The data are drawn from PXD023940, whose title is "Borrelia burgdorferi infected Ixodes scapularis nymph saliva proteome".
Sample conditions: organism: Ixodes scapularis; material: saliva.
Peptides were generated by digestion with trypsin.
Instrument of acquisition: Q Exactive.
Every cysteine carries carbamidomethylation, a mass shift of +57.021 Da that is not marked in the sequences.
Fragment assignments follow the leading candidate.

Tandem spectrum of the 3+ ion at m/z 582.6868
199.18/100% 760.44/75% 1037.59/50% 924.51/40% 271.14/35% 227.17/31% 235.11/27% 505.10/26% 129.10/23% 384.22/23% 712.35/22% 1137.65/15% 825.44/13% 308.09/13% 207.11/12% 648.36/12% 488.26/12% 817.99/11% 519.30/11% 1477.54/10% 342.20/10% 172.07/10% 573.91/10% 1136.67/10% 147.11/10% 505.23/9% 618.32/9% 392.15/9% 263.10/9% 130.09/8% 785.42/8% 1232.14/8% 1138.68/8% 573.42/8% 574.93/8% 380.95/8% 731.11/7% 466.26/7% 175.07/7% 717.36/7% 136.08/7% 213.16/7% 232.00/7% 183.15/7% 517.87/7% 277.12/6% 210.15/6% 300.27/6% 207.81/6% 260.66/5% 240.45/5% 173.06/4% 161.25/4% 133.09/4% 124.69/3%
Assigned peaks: y1 147.11; y4 488.26; y6 712.35; y7 825.44; y8 924.51; y9 1037.59; y9(2+) 519.30; y10 1136.67; y14(2+) 760.44; b2 227.17; y1-H2O 129.10; y1-NH3 130.09; a2 199.18; internal GN 172.07; internal VL 213.16; internal GNV 271.14; internal LGNV 384.22
Hits:
- LLGNVLVIVLSHHFGK | 0.99
Mods: none
Chemical formula: C83H136N22O19
Calculated monoisotopic mass: 1745.0352 Da
Intensity explained: 59%
Bonds covered: 8 of 15
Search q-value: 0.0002
Protein: Hemoglobin subunit beta-1/2 (HBB1, P02057)
Position in protein: 106-121
Residues whose order the peaks leave open: G3-L6, S11-H12, H13-G15